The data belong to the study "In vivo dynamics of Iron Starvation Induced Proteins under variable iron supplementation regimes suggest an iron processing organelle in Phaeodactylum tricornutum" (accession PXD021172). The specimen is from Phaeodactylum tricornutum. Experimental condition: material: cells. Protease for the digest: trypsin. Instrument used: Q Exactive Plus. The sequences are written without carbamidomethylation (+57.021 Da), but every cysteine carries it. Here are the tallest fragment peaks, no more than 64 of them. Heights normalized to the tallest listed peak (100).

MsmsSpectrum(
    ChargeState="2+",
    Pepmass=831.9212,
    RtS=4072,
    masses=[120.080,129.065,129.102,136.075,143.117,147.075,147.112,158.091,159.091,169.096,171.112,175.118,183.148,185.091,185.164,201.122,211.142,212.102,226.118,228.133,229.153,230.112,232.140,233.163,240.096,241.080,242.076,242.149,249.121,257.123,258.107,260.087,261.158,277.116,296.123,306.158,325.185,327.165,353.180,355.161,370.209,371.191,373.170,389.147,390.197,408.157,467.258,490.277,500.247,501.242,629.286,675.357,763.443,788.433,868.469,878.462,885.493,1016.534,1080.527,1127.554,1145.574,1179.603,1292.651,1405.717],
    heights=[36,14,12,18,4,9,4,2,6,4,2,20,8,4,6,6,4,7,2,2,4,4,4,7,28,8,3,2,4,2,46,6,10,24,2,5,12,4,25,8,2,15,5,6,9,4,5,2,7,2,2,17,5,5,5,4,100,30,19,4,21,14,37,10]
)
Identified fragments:
ion	m/z
y9	885.493
b2	258.107
y12	1292.651
imm F	120.080
y10	1016.534
b2-H2O	240.096
b3-H2O	353.180
FE internal	277.116
y11	1145.574
y1	175.118
y7	675.357
b3	371.191
GA internal	129.065
PIGG internal	325.185
y13	1405.717
IF internal	261.158
IFE internal	390.197
PI-CO internal	183.148
b2-NH3	241.080
IF-CO internal	233.163
b4-H2O	500.247
y2	306.158
y8	788.433
PIGGAA internal	467.258
y9-NH3	868.469
y11-H2O	1127.554
a2	230.112
PI internal	211.142
IG-CO internal	143.117
FEM internal	408.157
FE-CO internal	249.121
b5-H2O	629.286
IG internal	171.112
GGAA internal	257.123
y1-NH3	158.091
y4	490.277
IGG internal	228.133
QI internal	242.149
Interpretation: EQIFEMPIGGAAIMR
Estimated probability: 99%
Modified residues: none
Elemental formula: C73H119N19O21S2
Error: +0.5 ppm
Bonds covered: 10 of 14
Species: Phaeodactylum tricornutum
Order not fixed by the main ion series: E1-Q2, G9-A11, A12-I13